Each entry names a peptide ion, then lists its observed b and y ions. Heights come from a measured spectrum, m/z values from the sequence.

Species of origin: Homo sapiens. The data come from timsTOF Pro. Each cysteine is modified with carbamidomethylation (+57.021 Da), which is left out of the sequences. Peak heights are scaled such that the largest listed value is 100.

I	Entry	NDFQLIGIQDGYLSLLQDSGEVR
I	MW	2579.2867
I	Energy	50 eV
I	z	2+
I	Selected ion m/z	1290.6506
m/z,rel_int,ion
230.077,12,b2
274.187,33,y2
377.146,15,b3
403.230,11,y3
460.251,18,y4
505.204,15,b4
547.283,40,y5
618.288,100,b5
662.310,35,y6
731.372,63,b6
788.394,31,b7
790.369,30,y7
901.478,35,b8
903.453,20,y8
1016.537,10,y9
1029.536,17,b9
1103.569,23,y10
1144.563,6,b10
1201.585,6,b11
1216.653,9,y11
1364.648,18,b12
1379.717,9,y12
1436.738,12,y13
1477.732,2,b13
1551.765,15,y14
1679.823,11,y15

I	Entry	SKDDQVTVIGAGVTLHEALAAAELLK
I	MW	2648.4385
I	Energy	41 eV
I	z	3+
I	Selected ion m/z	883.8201
m/z,rel_int,ion
216.134,48,b2
260.197,57,y2
331.161,26,b3
373.281,43,y3
446.188,40,b4
502.324,45,y4
522.272,35,b10²⁺
557.791,80,b11²⁺
573.361,30,y5
574.247,56,b5
583.332,59,y11²⁺
586.301,67,b12²⁺
635.836,35,b13²⁺
639.874,56,y12²⁺
644.398,38,y6
673.315,68,b6
686.359,40,b14²⁺
690.398,50,y13²⁺
715.435,42,y7
739.932,34,y14²⁺
768.443,32,y15²⁺
774.363,38,b7
803.962,24,y16²⁺
811.431,71,b16²⁺
828.519,39,y8
832.473,100,y17²⁺
873.431,27,b8
875.952,41,b17²⁺
889.015,74,y18²⁺
899.556,59,y9
911.471,19,b18²⁺
938.549,35,y19²⁺
968.013,48,b19²⁺
986.515,37,b9
989.073,57,y20²⁺
1003.531,55,b20²⁺
1028.599,50,y10
1038.607,38,y21²⁺
1043.537,43,b10
1074.568,38,b22²⁺
1102.636,50,y22²⁺
1114.574,19,b11
1139.090,43,b23²⁺
1160.150,35,y23²⁺
1165.658,61,y11
1171.595,15,b12
1195.632,37,b24²⁺
1217.663,67,y24²⁺
1252.174,40,b25²⁺
1270.664,28,b13
1278.742,27,y12
1535.879,18,y15

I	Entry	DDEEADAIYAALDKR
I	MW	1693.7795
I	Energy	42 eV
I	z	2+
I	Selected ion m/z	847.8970
m/z,rel_int,ion
360.104,41,b3
489.146,100,b4
560.183,52,b5
602.362,69,y5
673.399,50,y6
675.210,22,b6
746.247,91,b7
836.462,19,y7
949.547,94,y8
1020.584,19,y9
1135.611,59,y10

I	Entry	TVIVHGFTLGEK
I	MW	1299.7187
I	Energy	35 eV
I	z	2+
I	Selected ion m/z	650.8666
m/z,rel_int,ion
201.123,38,b2
276.155,34,y2
314.207,37,b3
333.177,39,y3
413.276,34,b4
446.261,42,y4
547.309,45,y5
550.335,24,b5
607.356,16,b6
694.377,33,y6
751.398,83,y7
855.472,7,b8
888.457,100,y8
987.526,24,y9
1100.610,29,y10
1154.620,15,b11